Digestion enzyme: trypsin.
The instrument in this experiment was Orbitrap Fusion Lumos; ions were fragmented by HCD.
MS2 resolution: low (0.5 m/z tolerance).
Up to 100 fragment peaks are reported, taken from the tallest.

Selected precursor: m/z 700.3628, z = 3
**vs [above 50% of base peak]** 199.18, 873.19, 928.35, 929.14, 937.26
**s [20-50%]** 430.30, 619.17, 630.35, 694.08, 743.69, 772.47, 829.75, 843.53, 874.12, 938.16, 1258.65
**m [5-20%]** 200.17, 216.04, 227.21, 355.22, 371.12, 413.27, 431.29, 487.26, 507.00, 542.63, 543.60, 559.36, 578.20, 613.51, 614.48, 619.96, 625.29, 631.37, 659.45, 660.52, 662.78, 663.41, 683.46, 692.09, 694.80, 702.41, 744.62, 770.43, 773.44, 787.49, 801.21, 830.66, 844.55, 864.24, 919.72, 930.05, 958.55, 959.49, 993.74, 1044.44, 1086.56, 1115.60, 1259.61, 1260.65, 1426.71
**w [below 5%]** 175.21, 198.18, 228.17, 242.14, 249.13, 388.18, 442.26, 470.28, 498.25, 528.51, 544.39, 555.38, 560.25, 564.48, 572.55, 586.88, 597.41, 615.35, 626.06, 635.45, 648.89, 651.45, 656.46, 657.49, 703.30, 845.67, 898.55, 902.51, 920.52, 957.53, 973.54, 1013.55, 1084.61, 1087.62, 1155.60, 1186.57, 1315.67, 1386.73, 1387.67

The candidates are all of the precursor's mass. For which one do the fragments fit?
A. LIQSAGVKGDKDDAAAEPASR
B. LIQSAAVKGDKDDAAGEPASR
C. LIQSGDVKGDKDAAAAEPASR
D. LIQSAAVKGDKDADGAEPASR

The answer is C, LIQSGDVKGDKDAAAAEPASR.

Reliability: very strong
Fragment ions: y18++ = 873.19; y19++ = 937.26; a2 = 199.18; y4 = 430.30; y6 = 630.35; y15++ = 743.69; y17++ = 829.75; y8 = 772.47; y9 = 843.53; y14++ = 694.08; y13 = 1258.65; y10 = 958.55; y5 = 559.36; b2 = 227.21; y19+++ = 625.29; b19+++ = 613.51; y6 isotope = 631.37; y13 isotope = 1259.61; y20++ = 993.74; y10 isotope = 959.49; b19++ = 919.72; y4 isotope = 431.29; precursor-H2O+++ = 694.80; y9 isotope = 844.55; y11 = 1086.56; y8 isotope = 773.44; b3 = 355.22; y7-H2O = 683.46; y11 isotope = 1087.62; y14 isotope = 1387.67; y1 = 175.21; y14 = 1386.73; b4 = 442.26; b6-NH3 = 597.41; y5 isotope = 560.25; b10 = 1013.55; b9 = 898.55